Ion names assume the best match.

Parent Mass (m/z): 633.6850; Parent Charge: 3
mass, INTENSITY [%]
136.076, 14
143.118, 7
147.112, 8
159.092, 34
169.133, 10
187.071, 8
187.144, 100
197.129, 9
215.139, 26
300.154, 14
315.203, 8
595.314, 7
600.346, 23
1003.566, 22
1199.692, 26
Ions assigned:
y1: 147.11
imm. W: 159.09
int. GE: 187.07
a2: 187.14
b2-H2O: 197.13
b2: 215.14
int. LGE: 300.15
y3: 315.20
y12++: 600.35
y10: 1003.57
y12: 1199.69
Plausible peptides:
#1 TLGELWPVMGGTLTKPAK [90%]
PTMs: none | Explained intensity: 88% | Bonds covered: 5 of 17 | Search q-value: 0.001 | Species: Caenorhabditis elegans | Observed mass: 1898.033 Da

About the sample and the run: Species sampled: Caenorhabditis elegans. Sample details: material: whole animals, neuronal proteins labelled by TurboID; genotype: pan-neuronal pkc-1(A160E) gain of function; pan-neuronal TurboID; time: young adult; extract: streptavidin-enriched proteins, total peptides. Digestion protease: trypsin. MS2 spectra: HCD, acquired on Q Exactive HF.